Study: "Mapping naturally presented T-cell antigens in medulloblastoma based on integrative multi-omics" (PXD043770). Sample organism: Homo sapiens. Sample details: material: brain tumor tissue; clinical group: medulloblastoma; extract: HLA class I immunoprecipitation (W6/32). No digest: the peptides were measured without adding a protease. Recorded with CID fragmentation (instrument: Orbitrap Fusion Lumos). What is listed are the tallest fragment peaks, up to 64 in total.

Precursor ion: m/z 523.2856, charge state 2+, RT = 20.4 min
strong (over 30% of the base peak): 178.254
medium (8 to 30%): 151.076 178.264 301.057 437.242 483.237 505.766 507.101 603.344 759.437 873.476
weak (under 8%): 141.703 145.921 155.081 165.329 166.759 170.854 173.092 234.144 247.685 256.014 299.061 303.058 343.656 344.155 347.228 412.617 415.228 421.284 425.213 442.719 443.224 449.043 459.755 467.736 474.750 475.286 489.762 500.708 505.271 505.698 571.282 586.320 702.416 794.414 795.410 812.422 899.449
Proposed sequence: ATNGVQQLSK (99%)
Mods: none | Theoretical neutral mass: 1044.5564 Da | Precursor error: +0.3 ppm | Intensity explained: 41% | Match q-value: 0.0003 | Protein: Chromodomain-helicase-DNA-binding protein 7 (CHD7, Q9P2D1) | Position in protein: 1448-1457 | Protein's organism: Homo sapiens | Measured neutral mass: 1044.557 Da | Residues the ladder does not order: A1-T2
What each peak is: y2 at 234.144; y3 at 347.228; y4 at 475.286; y5 at 603.344; y6 at 702.416; y7 at 759.437; y8 at 873.476; y8^2 at 437.242; b2 at 173.092; b4 at 344.155; b5 at 443.224; b6 at 571.282; b8 at 812.422; b9 at 899.449; y5-NH3 at 586.320; b2-H2O at 155.081; b5-H2O at 425.213; b8-H2O at 794.414; a5 at 415.228; b8-H2O 13C at 795.410